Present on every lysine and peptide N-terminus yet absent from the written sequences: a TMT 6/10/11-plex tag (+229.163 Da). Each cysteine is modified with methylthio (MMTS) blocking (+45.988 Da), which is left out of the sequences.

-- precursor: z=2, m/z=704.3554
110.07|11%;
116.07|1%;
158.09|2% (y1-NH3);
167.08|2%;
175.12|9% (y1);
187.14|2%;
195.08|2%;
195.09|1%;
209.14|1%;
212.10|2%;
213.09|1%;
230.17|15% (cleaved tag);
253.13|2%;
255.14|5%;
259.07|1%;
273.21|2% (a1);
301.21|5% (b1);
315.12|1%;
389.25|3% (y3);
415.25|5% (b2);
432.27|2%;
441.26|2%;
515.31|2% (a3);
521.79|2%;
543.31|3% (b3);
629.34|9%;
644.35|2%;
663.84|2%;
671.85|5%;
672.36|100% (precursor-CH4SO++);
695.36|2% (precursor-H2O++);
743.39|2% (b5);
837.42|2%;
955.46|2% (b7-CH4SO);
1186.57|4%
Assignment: ANQEAM(ox)ETLR
Assignment confidence: firm
Molecular formula: C54[13C]4H99N16[15N]O21S
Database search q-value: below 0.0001
Observed mass: 1406.696 Da

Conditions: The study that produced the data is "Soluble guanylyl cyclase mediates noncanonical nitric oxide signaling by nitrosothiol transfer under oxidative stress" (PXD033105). The study covers Mus musculus and Rattus norvegicus. The proteins had been digested by trypsin. Acquisition instrument: Q Exactive HF.